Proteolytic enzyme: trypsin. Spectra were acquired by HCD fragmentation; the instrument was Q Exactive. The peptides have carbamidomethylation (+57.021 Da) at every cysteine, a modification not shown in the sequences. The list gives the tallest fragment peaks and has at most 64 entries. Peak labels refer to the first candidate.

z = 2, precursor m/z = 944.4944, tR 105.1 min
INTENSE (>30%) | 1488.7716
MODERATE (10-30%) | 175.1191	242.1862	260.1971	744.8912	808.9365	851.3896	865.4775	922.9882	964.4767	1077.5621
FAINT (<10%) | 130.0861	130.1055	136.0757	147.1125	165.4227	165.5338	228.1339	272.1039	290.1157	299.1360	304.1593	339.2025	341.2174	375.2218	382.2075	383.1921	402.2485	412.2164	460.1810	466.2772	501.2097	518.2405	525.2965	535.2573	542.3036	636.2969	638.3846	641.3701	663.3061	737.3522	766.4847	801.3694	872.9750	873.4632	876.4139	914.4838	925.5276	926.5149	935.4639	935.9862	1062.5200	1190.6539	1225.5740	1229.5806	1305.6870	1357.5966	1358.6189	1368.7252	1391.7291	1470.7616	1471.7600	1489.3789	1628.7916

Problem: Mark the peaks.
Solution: 1488.7716 (y13), 242.1862 (y2-H2O), 1077.5621 (y9), 865.4775 (y15²⁺), 964.4767 (y8), 851.3896 (y7), 744.8912 (y13²⁺), 260.1971 (y2), 808.9365 (y14²⁺), 935.9862 (parent-NH3²⁺), 1471.7600 (y13-NH3), 147.1125 (y1), 299.1360 (internal PSN), 1391.7291 (y12), 636.2969 (y5), 737.3522 (y6), 412.2164 (internal PSNL), 1190.6539 (y10), 228.1339 (internal NL), 535.2573 (y4), 1470.7616 (y13-H2O), 382.2075 (b3-H2O), 341.2174 (internal NLL), 638.3846 (internal PSNLLL), 130.0861 (y1-NH3), 1628.7916 (b14), 383.1921 (b3-NH3), 375.2218 (y3)

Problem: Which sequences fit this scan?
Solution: [Carbamyl]-DLKPSNLLLNTTCDLK, 0.90

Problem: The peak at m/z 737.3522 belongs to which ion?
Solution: For m/z 737.3522, the assignment is y6: the last 6 residues (TTCDLK), charge 1+.

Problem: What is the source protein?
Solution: Mitogen-activated protein kinase (NEMVEDRAFT_v1g116697, A7SFQ0), residues 145 to 160.